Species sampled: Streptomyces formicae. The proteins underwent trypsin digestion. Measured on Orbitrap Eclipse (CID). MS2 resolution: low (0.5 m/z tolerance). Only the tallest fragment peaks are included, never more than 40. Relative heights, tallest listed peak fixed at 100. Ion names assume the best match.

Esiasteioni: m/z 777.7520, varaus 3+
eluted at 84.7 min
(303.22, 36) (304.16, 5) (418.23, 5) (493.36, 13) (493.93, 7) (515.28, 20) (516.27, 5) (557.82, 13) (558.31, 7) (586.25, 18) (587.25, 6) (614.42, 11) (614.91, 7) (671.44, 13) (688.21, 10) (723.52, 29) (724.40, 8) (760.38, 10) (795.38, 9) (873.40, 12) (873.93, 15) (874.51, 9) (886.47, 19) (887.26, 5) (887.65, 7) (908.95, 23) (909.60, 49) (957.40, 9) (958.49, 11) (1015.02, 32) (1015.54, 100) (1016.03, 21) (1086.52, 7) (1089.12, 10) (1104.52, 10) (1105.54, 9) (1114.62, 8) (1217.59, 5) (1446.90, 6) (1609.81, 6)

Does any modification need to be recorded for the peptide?
Yes, the peptide has a TMTpro tag on the N-terminus.

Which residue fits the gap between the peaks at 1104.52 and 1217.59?
The spacing comes out at 113.07. That corresponds to leucine or isoleucine (L/I), residue mass 113.08.

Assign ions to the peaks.
303.22,y2
515.28,y4
586.25,y5
1104.52,y9
1217.59,y10
671.44,b4
493.36,b7++
1114.62,b8
557.82,b8++
614.42,b9++
688.21,b10++
873.93,b13++
908.95,b14++
1015.02,b16++
1086.52,y9-H2O
723.52,y12++ or b11++
886.47,y7 or b6
957.40,y8 or y17++
516.27,y4 M+1
587.25,y5 M+1

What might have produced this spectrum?
(+304.21)-LGPVTNVELFAYHAPDQR (99%)

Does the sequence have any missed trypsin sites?
The peptide contains none.

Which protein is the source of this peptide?
Conserved hypothetical secreted protein (KY5_0705, A0A291Q2H1), residues 82 to 99.

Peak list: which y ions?
y2, y4, y5, y9 and y10.